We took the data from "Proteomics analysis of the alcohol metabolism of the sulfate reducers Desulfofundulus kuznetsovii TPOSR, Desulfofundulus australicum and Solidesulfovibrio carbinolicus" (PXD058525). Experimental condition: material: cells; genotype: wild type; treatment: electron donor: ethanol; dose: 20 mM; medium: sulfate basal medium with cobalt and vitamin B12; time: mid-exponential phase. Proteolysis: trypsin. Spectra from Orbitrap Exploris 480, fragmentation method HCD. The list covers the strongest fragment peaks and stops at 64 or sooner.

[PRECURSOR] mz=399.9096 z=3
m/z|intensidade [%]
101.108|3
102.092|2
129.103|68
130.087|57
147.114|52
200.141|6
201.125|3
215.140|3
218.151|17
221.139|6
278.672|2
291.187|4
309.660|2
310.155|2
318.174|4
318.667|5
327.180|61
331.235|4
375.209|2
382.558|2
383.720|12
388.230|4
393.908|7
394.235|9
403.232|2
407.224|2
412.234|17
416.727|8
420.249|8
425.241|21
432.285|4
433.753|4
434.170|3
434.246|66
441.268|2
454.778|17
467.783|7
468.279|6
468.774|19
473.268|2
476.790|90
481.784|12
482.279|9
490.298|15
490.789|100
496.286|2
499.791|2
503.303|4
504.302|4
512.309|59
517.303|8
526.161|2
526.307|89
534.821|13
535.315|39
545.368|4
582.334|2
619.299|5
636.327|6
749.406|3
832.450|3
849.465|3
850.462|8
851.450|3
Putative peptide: QRRPDITLAK
Confidence in the match: 99%
Mods: none | Formula: C51H92N18O15 | Calculated mass: 1196.6990 Da | Precursor error: +6.7 ppm | Explained intensity: 64% | Cleavages seen: 6 of 9 | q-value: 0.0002 | Source protein: UDP-glucuronate decarboxylase (C3Y92_03565, A0A4P6HMN3) | Residues: 278-287 | Measured neutral mass: 1196.707 Da | Residues whose order the peaks leave open: Q1-R3, P4-D5
Peaks accounted for:
147.11,y1
218.15,y2
331.24,y3
432.29,y4
545.37,y5
441.27,b3
221.14,b3++
327.18,b5++
383.72,b6++
434.25,b7++
490.79,b8++
526.31,b9++
129.10,y1-H2O
130.09,y1-NH3
200.14,y2-H2O
201.13,y2-NH3
636.33,b5-NH3
318.17,b5-H2O++
318.67,b5-NH3++
749.41,b6-NH3
375.21,b6-NH3++
850.46,b7-NH3
425.24,b7-H2O++
481.78,b8-H2O++
482.28,b8-NH3++
517.30,b9-H2O++
393.91,parent-H2O+++
394.24,parent-NH3+++
215.14,IT internal
101.11,immonium K